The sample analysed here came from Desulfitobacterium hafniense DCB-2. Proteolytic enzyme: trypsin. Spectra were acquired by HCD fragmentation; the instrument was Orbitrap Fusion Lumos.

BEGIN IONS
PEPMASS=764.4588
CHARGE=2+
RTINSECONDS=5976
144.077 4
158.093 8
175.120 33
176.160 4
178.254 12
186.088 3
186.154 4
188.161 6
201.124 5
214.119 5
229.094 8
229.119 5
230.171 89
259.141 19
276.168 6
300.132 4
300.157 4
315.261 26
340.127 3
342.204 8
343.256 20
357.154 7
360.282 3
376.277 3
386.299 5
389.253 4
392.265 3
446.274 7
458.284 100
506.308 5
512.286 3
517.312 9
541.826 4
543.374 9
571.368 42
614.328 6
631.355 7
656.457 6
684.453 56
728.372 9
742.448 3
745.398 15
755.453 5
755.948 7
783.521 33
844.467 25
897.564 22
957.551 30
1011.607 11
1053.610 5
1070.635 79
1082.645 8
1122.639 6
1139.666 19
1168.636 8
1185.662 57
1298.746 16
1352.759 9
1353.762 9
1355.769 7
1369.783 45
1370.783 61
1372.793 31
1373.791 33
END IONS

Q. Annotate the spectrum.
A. {"175.120": "y1", "276.168": "y2", "389.253": "y3", "446.274": "y4", "517.312": "y5", "631.355": "y6", "745.398": "y7", "844.467": "y8", "957.551": "y9", "1070.635": "y10", "1185.662": "y11", "343.256": "b1", "458.284": "b2", "571.368": "b3", "684.453": "b4", "783.521": "b5", "897.564": "b6", "1011.607": "b7", "1082.645": "b8", "1139.666": "b9", "158.093": "y1-NH3", "259.141": "y2-NH3", "614.328": "y6-NH3", "728.372": "y7-NH3", "1053.610": "y10-NH3", "1168.636": "y11-NH3", "1122.639": "b9-NH3", "315.261": "a1", "543.374": "a3", "656.457": "a4", "755.453": "precursor-H2O++", "755.948": "precursor-NH3++", "186.088": "NA internal", "201.124": "DI-CO internal", "214.119": "VN internal", "229.094": "NN internal", "229.119": "DI internal", "300.132": "NNA internal", "342.204": "DIL internal", "357.154": "NNAG internal", "230.171": "intact tag"}

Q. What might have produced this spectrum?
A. [+229.1629]-IDILVNNAGITR
ID confidence: 99%

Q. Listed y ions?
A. y1, y2, y3, y4, y5, y6, y7, y8, y9, y10 and y11.

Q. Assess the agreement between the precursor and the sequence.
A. Theory gives m/z 764.4564; the error is then +3.1 ppm.

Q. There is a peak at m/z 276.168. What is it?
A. Identity of m/z 276.168: y2 - the last 2 residues (TR), charge 1+.

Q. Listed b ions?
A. b1, b2, b3, b4, b5, b6, b7, b8 and b9.